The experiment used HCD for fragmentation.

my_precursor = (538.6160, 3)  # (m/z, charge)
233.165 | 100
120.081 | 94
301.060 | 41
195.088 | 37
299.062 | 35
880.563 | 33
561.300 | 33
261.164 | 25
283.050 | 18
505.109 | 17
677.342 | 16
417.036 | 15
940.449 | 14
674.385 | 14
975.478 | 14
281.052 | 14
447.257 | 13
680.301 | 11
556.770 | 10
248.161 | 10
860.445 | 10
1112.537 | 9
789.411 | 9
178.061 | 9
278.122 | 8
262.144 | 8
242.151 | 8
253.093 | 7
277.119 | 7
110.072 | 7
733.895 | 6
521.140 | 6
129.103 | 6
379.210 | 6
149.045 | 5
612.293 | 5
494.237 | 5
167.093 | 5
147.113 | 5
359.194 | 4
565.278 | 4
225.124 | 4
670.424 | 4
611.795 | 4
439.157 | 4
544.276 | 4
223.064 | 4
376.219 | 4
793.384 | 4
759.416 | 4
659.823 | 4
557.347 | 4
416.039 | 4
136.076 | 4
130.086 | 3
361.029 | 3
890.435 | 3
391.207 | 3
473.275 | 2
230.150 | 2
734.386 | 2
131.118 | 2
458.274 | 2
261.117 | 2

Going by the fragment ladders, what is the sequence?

The precursor m/z of 538.6160 at charge 3+ translates to a neutral mass of 1612.826 Da.

Starting from water plus a proton (19.018), the y series reads from the C-terminus:
y1 147.113: +128.095 = K
y2 248.161: +101.048 = T
y3 376.219: +128.058 = Q
y4 447.257: +71.038 = A
y5 561.300: +114.043 = N
y6 674.385: +113.085 = L/I
y7 789.411: +115.026 = D
y8 860.445: +71.034 = A
y9 975.478: +115.033 = D
y10 1112.537: +137.059 = H
From: last y ion; to: whole peptide (MH+); difference: 501.30 = an unread stretch

b series from the N-terminal end, starting value H+ (1.007):
b2 261.164: +260.157 = maybe F + L/I; order not shown
b ion 940.449: +679.285 = an unread stretch

The complement of y 1112.537 lies 241.14 from b 261.164: maybe L/I + Q; order not shown

From these steps alone: [260.157 Da][241.14 Da]HDADLNAQTK. I and L are not distinguished.

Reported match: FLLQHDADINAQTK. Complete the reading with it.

260.157 = FL (calculated 260.152)
241.14 = LQ (calculated 241.143)
Peptide mass: 1612.821 Da (calculated).

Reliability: very strong, 99%
Ion assignments: 233.165 (a(2)), 120.081 (F immonium), 561.300 (y(5)), 261.164 (b(2)), 677.342 (y(12)^2), 940.449 (b(8)), 674.385 (y(6)), 975.478 (y(9)), 447.257 (y(4)), 556.770 (y(10)^2), 248.161 (y(2)), 860.445 (y(8)), 1112.537 (y(10)), 789.411 (y(7)), 242.151 (internal LQ), 253.093 (internal HD), 110.072 (H immonium), 129.103 (y(1)-18), 379.210 (internal LQH), 612.293 (y(11)-17^2), 494.237 (internal LQHD), 147.113 (y(1)), 359.194 (y(3)-17), 611.795 (y(11)-18^2), 439.157 (internal HDAD), 544.276 (y(5)-17), 376.219 (y(3)), 130.086 (y(1)-17), 230.150 (y(2)-18)